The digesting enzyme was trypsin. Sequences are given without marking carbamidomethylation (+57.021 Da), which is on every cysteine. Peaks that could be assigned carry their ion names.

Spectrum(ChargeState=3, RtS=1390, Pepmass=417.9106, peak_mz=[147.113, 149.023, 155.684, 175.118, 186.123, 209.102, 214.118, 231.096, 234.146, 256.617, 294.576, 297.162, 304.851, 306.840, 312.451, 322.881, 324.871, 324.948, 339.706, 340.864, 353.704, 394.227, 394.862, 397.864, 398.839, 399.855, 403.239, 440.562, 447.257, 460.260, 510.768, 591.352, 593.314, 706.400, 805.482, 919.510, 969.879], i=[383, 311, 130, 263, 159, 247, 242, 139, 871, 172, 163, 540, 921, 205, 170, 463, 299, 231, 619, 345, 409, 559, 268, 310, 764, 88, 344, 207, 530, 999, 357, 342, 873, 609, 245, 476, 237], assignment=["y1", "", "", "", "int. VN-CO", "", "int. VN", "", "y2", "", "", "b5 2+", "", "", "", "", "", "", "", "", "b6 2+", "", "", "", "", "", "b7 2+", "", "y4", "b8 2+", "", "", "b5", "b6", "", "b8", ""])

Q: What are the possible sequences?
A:
#1 VHRAEIVNVSK [0.99]

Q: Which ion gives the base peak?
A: m/z 460.260, ion b8 2+, the first 8 residues (VHRAEIVN), charge 2+.